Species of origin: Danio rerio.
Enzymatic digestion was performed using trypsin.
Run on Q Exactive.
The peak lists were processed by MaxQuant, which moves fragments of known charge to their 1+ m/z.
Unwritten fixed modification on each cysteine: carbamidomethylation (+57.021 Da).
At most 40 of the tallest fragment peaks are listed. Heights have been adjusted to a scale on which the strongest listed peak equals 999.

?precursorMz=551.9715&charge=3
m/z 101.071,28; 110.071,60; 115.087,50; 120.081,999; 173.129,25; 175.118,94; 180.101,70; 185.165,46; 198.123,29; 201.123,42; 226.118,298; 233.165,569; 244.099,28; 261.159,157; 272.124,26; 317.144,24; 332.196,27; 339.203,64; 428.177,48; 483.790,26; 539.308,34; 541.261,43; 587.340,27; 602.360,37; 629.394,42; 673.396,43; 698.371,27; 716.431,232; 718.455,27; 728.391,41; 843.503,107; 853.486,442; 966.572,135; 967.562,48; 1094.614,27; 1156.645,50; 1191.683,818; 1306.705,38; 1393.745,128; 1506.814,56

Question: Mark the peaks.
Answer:
175.12  y1 +R
629.39  y5
716.43  y6 +S
853.49  y7 +H
966.57  y8 +I
483.79  y8^2+
1191.68  y10 +PQ
1306.71  y11 +D
1393.75  y12 +S
1506.81  y13 +L
261.16  b2 +FL
539.31  y9-NH3^2+
587.34  y10-H2O^2+
233.17  a2
173.13  internal LS-CO
198.12  internal PQ-CO
201.12  internal LS
226.12  internal PQ
339.20  internal PQI
428.18  internal SDPQ
101.07  imm. Q
110.07  imm. H
120.08  imm. F

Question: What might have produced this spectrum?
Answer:
#1 FLSDPQIHSILVER (prob. 0.99)

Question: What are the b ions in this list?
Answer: b2.

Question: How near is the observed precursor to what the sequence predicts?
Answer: theoretical_mz=551.9701; error=+2.5 ppm.

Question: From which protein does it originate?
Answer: Cytoplasmic dynein 1 heavy chain 1 (dync1h1, Q2LEK1), residues 67 to 80.

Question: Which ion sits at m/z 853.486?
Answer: Identity of m/z 853.486: y7 - the last 7 residues (HSILVER), charge 1+.